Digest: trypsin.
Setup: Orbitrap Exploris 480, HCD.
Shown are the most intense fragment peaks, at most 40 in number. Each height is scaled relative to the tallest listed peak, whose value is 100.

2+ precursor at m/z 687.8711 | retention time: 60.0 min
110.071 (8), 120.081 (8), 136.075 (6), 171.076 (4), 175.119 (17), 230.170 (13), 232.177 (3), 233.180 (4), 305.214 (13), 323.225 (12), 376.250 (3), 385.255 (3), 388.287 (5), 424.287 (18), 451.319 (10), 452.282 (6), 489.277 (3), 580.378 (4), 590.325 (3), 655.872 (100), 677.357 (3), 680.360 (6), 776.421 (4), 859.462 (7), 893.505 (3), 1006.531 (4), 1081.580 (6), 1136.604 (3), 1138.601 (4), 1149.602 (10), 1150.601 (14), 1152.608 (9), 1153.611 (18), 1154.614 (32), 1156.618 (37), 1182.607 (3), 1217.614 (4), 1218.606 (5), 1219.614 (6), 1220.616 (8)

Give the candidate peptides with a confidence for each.
#1 (tmtpro)-FM(ox)VSTAVGSR, 99%

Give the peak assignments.
120.081 [F immonium], 175.119 [y1], 305.214 [whole tag], 424.287 [a1], 452.282 [b1], 489.277 [y5], 590.325 [y6], 655.872 [parent-64(2+)], 677.357 [y7], 776.421 [y8], 859.462 [y9-64], 893.505 [b6-64], 1182.607 [b9-18]

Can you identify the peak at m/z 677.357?
m/z 677.357 is identified as y7, representing the last 7 residues (STAVGSR), charge 1+.

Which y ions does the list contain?
y1, y5, y6, y7 and y8.

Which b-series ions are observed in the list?
b1.

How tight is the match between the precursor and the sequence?
A theoretical m/z of 687.8722 puts the error at -1.5 ppm.